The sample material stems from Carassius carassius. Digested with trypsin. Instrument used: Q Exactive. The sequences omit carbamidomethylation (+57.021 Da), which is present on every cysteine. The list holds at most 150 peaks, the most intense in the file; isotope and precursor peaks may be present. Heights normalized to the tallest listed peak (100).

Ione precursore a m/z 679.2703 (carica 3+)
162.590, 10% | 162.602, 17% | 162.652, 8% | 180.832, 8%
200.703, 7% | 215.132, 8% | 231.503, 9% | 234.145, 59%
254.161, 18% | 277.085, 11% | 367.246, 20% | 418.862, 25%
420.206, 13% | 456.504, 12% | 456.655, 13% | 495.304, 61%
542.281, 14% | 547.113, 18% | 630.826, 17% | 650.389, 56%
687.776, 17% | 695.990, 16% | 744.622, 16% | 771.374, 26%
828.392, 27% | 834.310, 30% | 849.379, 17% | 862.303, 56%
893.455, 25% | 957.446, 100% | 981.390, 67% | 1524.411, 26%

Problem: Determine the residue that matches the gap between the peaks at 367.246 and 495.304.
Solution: Subtraction gives 128.058, which matches the residue mass of glutamine (Q) (128.059).

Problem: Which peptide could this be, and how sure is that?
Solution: RPLQM[+15.9949]EGEFS[+79.9663]DDDADSK - 99%

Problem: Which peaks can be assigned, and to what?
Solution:
234.145: y2 +SK
420.206: y4 +AD
254.161: b2 +RP
367.246: b3 +L
495.304: b4 +Q
771.374: b6 +M[+15.9949]E
957.446: b8 +GE
834.310: y8-H3PO4
277.085: int M[+15.9949]E

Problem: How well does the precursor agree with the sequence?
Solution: Taking 679.2699 as the calculated m/z, the error equals +0.6 ppm.

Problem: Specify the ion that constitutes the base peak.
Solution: The signal at m/z 957.446 corresponds to b8, namely the first 8 residues (RPLQMEGE), charge 1+.